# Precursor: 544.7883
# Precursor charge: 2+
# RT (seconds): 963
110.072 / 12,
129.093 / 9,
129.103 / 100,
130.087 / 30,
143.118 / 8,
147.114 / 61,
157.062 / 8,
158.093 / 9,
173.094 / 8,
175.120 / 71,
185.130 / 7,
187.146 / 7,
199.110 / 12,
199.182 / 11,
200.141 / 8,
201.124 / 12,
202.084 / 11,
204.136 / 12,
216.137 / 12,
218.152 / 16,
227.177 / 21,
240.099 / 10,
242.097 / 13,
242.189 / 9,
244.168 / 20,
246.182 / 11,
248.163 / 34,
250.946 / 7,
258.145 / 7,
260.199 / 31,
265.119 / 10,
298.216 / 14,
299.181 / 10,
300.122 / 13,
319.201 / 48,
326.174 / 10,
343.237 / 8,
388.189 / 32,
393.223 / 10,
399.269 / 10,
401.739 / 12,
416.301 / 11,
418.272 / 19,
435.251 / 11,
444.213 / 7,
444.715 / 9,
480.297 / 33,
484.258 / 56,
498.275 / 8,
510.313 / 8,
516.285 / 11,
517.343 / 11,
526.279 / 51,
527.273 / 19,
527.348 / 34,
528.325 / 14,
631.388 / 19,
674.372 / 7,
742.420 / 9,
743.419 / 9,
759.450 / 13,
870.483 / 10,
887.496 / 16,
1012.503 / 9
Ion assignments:
* 129.103 = y1-H2O
* 147.114 = y1
* 260.199 = y2
* 130.087 = y1-NH3
* 631.388 = y6
* 418.272 = y4
* 887.496 = y8
* 759.450 = y7
* 202.084 = b2
* 517.343 = y5
* 435.251 = y8-H2O++
* 870.483 = y8-NH3
* 242.189 = y2-H2O
* 742.420 = y7-NH3
* 343.237 = y3-H2O
* 258.145 = int(VGT)
Proposed peptide: SNQQNVGTIK
Confidence: 0.99
Elemental formula: C44H77N15O17 | Intensity explained: 32% | Backbone bonds with an ion: 7 of 9 | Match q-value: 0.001 | Protein's organism: Drosophila melanogaster | Observed mass: 1087.562 Da

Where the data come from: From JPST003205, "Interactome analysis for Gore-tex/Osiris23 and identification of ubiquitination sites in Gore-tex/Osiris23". Organism of origin: Drosophila melanogaster. S2 cells transfected with HA- or Flag-tagged Gox; RIPA lysis; immunoprecipitation with antibody magnetic beads; digestion; nanoLC C18 with LTQ-Orbitrap Velos Pro (CID, experiment 1) or Orbitrap Eclipse with Aurora column (HCD, experiments 2-3), data-dependent. The sample: strain: Schneider 2 (S2) cells; material: cultured cells; medium: Sf-900II serum-free medium. Enzyme: trypsin.